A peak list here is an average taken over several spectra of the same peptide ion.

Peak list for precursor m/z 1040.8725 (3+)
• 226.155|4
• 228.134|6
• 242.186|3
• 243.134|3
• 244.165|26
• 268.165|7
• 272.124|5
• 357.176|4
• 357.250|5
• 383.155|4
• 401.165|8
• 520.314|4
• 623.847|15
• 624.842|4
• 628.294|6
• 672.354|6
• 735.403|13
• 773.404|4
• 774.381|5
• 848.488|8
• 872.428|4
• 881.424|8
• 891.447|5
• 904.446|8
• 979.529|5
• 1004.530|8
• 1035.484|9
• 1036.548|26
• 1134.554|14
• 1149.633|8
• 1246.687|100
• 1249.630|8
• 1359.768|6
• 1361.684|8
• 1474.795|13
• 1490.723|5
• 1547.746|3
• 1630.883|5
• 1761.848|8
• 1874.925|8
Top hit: IKN(deam)SVETMMVNLEGVDIPLGMISQYLPK
Confidence: 99%
PTMs: deamidation on N3
Theoretical neutral mass: 3119.5957 Da
Matched intensity: 90%
Taxon: Escherichia coli
Interpreted peaks:
• 226.155|4 "y2-H2O"
• 228.134|6 "int(NL)"
• 242.186|3 "b2"
• 243.134|3 "int(LE)"
• 244.165|26 "y2"
• 268.165|7 "int(PLG)"
• 272.124|5 "int(GVD)"
• 357.176|4 "int(NLE)"
• 357.250|5 "y3"
• 383.155|4 "?"
• 401.165|8 "int(EGVD)"
• 520.314|4 "y4"
• 623.847|15 "y11++"
• 624.842|4 "?"
• 628.294|6 "?"
• 672.354|6 "b6"
• 735.403|13 "y6"
• 773.404|4 "b7"
• 774.381|5 "b14++"
• 848.488|8 "y7"
• 872.428|4 "?"
• 881.424|8 "b16++"
• 891.447|5 "?"
• 904.446|8 "b8"
• 979.529|5 "y8"
• 1004.530|8 "?"
• 1035.484|9 "b9"
• 1036.548|26 "y9"
• 1134.554|14 "b10"
• 1149.633|8 "y10"
• 1246.687|100 "y11"
• 1249.630|8 "?"
• 1359.768|6 "y12"
• 1361.684|8 "b12"
• 1474.795|13 "y13"
• 1490.723|5 "b13"
• 1547.746|3 "b14"
• 1630.883|5 "y15"
• 1761.848|8 "b16"
• 1874.925|8 "b17"

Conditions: Organism: Escherichia coli. Fragmentation | HCD.